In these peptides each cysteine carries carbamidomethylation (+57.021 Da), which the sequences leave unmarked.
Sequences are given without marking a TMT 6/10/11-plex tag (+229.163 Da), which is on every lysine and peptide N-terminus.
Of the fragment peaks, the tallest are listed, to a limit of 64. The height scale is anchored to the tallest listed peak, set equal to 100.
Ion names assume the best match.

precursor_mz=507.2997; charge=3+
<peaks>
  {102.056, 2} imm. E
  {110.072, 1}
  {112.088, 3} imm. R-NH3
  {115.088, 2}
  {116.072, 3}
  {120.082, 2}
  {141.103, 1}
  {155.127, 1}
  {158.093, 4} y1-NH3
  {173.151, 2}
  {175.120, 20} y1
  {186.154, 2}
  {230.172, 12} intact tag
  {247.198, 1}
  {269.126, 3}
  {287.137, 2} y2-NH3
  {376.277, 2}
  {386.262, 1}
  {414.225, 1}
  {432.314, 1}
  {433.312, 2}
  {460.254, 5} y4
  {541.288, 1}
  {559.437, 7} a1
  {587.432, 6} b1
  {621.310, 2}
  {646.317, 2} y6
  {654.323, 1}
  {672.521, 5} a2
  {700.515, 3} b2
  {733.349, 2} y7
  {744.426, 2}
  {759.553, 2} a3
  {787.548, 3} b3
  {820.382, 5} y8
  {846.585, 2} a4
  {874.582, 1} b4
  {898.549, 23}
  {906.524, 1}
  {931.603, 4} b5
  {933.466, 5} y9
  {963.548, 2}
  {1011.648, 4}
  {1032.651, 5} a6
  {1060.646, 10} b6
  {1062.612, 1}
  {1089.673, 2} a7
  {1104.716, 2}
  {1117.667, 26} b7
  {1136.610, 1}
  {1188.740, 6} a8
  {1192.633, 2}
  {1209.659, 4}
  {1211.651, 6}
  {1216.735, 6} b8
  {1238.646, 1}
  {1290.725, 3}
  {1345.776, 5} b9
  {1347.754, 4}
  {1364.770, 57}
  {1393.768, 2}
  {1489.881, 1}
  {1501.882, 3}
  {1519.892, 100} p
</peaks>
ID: KISSGEGVER, very strong, 99%
Modified residues: only the fixed ones
Calculated monoisotopic mass: 1518.8772 Da
Bond coverage: 9 of 9
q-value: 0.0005
From protein: Large ribosomal subunit protein bL19 (rplS, Q0KD78)
Neutral mass: 1518.877 Da
Order not fixed by the main ion series: none

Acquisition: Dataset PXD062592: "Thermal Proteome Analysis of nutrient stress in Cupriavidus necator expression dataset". The biological material was derived from Cupriavidus necator H16. Sample conditions: strain: H16; material: cells. Proteolysis: trypsin. Source instrument: Q Exactive. Where isotope peaks gave a fragment's charge, it was converted to its singly charged m/z.